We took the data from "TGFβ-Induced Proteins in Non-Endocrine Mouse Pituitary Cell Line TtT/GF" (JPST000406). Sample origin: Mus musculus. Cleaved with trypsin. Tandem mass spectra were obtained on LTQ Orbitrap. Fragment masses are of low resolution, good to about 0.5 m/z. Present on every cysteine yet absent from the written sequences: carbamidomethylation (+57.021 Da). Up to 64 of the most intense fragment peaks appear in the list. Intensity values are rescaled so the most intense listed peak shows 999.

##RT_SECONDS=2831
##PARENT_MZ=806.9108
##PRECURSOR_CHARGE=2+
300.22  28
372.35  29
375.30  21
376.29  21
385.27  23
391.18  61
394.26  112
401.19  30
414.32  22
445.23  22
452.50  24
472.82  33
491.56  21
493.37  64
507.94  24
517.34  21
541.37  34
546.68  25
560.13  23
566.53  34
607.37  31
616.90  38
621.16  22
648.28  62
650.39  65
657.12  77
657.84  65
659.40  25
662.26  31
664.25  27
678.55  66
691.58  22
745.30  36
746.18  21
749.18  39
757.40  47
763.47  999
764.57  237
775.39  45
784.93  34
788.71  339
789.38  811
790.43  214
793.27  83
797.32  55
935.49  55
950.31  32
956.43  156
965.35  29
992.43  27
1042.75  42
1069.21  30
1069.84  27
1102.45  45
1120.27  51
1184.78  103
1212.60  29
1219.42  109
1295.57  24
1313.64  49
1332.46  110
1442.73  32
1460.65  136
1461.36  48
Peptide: DLAEDLYDGQVLQK[Label:13C(6)], near certain, 99%
Modifications: a heavy SILAC label on K14
Chemical formula: C64[13C]6H111N17O26
Precursor error: -1.1 ppm
Matched intensity: 24%
Backbone bonds with an ion: 10 of 13
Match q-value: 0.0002
Source protein: Alpha-parvin (Parva, Q9EPC1)
Taxon: Mus musculus
Residues the ladder does not order: D1-A3, D5-L6
Labelled peaks: y3 (394.26), y4 (493.37), y6 (678.55), y7 (793.27), y8 (956.43), y10 (1184.78), y11 (1313.64), b3 (300.22), b8 (935.49), b9 (992.43), b11 (1219.42), b12 (1332.46), b13 (1460.65), y3-H2O (376.29), y7-H2O (775.39), y11-H2O (1295.57), b10-H2O (1102.45), b13-H2O (1442.73), a4 (401.19)